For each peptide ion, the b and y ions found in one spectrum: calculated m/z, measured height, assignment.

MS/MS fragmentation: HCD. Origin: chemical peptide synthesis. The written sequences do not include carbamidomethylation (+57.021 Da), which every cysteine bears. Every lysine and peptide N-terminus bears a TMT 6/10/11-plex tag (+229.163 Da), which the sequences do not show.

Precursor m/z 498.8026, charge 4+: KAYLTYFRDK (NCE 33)
[
294.22 | 24 b1^2
329.74 | 14 b2^2
376.28 | 38 y1
411.27 | 34 b3^2
467.81 | 41 b4^2
479.27 | 7 y5^2
491.30 | 62 y2
501.30 | 34 b8^3
518.33 | 100 b5^2
529.80 | 14 y6^2
539.64 | 34 b9^3
586.34 | 21 y7^2
599.87 | 62 b6^2
667.87 | 17 y8^2
673.40 | 10 b7^2
703.39 | 28 y9^2
]

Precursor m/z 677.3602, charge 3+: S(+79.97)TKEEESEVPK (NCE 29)
[
237.17 | 8 y2^2
376.28 | 11 y1
397.17 | 9 b1
428.24 | 9 b3^2
473.33 | 100 y2
492.76 | 14 b4^2
557.28 | 16 b5^2
572.40 | 16 y3
621.80 | 22 b6^2
701.44 | 7 y4
729.84 | 28 b8^2
766.93 | 5 y9^2
779.38 | 29 b9^2
788.47 | 13 y5
817.46 | 15 y10^2
917.51 | 6 y6
1046.56 | 4 y7
1175.60 | 1 y8
]

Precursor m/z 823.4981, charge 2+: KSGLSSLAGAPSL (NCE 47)
[
132.10 | 13 y1
219.13 | 55 y2
316.19 | 44 y3
387.22 | 1 y4
509.82 | 100 b6^2
566.36 | 24 b7^2
587.43 | 29 b1
601.88 | 8 b8^2
630.39 | 3 b9^2
674.46 | 11 b2
731.48 | 17 b3
844.57 | 11 b4
931.60 | 13 b5
1018.63 | 15 b6
1131.71 | 5 b7
1202.75 | 3 b8
1259.77 | 3 b9
]

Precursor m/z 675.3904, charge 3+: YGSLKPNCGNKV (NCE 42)
[
393.23 | 38 b1
450.26 | 22 b2
475.34 | 25 y2
504.32 | 71 b5^2
537.29 | 49 b3
589.39 | 12 y3
609.87 | 12 b7^2
646.41 | 27 y4
650.37 | 36 b4
687.90 | 11 y8^2
689.88 | 4 b8^2
718.39 | 5 b9^2
744.44 | 4 y9^2
775.41 | 10 b10^2
787.96 | 7 y10^2
806.44 | 24 y5
816.47 | 16 y11^2
920.48 | 14 y6
1007.63 | 13 b5
1017.53 | 100 y7
]

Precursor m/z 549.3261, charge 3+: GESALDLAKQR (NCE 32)
[
175.12 | 7 y1
366.24 | 2 y4^2
416.23 | 3 b2
422.78 | 100 y5^2
480.30 | 2 y6^2
503.27 | 2 b3
574.30 | 9 b4
615.87 | 5 y9^2
660.44 | 1 y3
672.40 | 9 b9^2
680.39 | 1 y10^2
687.39 | 3 b5
731.47 | 1 y4
736.43 | 12 b10^2
802.41 | 47 b6
915.50 | 1 b7
]

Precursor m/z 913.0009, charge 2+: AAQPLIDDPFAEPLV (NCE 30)
[
231.17 | 21 y2
301.21 | 4 b1
328.22 | 100 y3
372.24 | 6 b2
457.27 | 6 y4
500.30 | 46 b3
597.36 | 1 b4
710.44 | 26 b5
772.42 | 2 y7
823.52 | 29 b6
938.55 | 28 b7
1053.58 | 79 b8
1150.63 | 1 b9
1297.70 | 12 b10
1368.74 | 14 b11
1497.78 | 38 b12
]

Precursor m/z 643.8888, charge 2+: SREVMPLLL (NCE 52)
[
132.10 | 18 y1
245.19 | 21 y2
317.20 | 36 b1
351.21 | 100 b4^2
416.73 | 64 b5^2
465.26 | 70 b6^2
473.30 | 48 b2
521.80 | 6 b7^2
602.35 | 85 b3
701.41 | 67 b4
832.45 | 39 b5
929.51 | 9 b6
1042.59 | 3 b7
]

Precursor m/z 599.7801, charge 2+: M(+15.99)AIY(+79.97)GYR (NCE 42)
[
175.12 | 100 y1
338.18 | 15 y2
377.21 | 12 b1
395.20 | 13 y3
448.24 | 14 b2
561.33 | 11 b3
638.23 | 16 y4
751.32 | 17 y5
804.36 | 4 b4
822.35 | 58 y6
861.38 | 5 b5
]

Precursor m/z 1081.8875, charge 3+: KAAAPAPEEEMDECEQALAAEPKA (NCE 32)
[
400.77 | 7 b4^2
447.31 | 5 y2
449.30 | 2 b5^2
484.82 | 11 b6^2
544.37 | 100 y3
587.43 | 8 b1
597.87 | 5 b8^2
658.47 | 5 b2
662.39 | 6 b9^2
673.41 | 22 y4
726.91 | 14 b10^2
729.50 | 13 b3
744.45 | 36 y5
792.43 | 3 b11^2
800.54 | 30 b4
815.48 | 43 y6
849.94 | 10 b12^2
914.46 | 7 b13^2
928.57 | 25 y7
968.63 | 24 b6
994.48 | 2 b14^2
999.60 | 13 y8
1059.00 | 5 b15^2
1123.03 | 4 b16^2
1127.66 | 6 y9
1256.70 | 3 y10
1452.81 | 3 b10
]

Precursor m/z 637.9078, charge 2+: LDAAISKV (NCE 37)
[
343.25 | 35 b1
458.28 | 100 b2
475.34 | 18 y2
529.32 | 32 b3
562.38 | 56 y3
579.37 | 29 b7^2
600.36 | 62 b4
675.46 | 25 y4
713.44 | 40 b5
746.50 | 20 y5
800.47 | 11 b6
817.53 | 50 y6
932.56 | 31 y7
]